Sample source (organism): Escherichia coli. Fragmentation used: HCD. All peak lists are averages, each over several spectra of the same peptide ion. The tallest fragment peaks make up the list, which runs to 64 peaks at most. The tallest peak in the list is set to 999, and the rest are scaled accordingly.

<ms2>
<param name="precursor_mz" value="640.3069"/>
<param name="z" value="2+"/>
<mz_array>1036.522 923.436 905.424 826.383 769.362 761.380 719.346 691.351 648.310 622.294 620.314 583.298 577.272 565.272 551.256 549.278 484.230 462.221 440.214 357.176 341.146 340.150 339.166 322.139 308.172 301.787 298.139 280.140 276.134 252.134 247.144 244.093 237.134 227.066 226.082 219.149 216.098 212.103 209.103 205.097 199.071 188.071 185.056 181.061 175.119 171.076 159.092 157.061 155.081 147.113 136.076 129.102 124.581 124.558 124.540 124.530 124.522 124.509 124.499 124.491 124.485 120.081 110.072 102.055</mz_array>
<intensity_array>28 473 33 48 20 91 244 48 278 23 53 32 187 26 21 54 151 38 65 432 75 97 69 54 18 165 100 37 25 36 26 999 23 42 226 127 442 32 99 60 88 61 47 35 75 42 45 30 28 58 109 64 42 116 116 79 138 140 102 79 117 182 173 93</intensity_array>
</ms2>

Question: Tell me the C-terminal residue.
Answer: Residue: tryptophan (W).

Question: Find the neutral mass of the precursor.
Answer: A neutral mass of 1278.599 Da follows from (m/z − 1.00728) × 2.

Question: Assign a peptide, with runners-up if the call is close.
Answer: NELPGGEVHAAW (firm, 99%)

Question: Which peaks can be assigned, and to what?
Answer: 205.097: y1; 276.134: y2; 484.230: y4; 583.298: y5; 769.362: y7; 826.383: y8; 923.436: y9; 462.221: y9 2+; 1036.522: y10; 244.093: b2; 357.176: b3; 905.424: y9-H2O; 226.082: b2-H2O; 227.066: b2-NH3; 339.166: b3-H2O; 340.150: b3-NH3; 216.098: a2; 155.081: int(PG); 209.103: int(HA); 212.103: int(PGG); 237.134: int(VH); 280.140: int(HAA); 308.172: int(VHA); 341.146: int(PGGE); 440.214: int(PGGEV); 577.272: int(PGGEVH); 102.055: immonium E; 110.072: immonium H; 159.092: immonium W

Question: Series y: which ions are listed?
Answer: y1, y2, y4, y5, y7, y8, y9 and y10.

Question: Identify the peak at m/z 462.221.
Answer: The annotation at m/z 462.221 is y9 2+, which stands for the last 9 residues (PGGEVHAAW), charge 2+.

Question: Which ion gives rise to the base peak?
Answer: It is b2 at m/z 244.093: the first 2 residues (NE), charge 1+.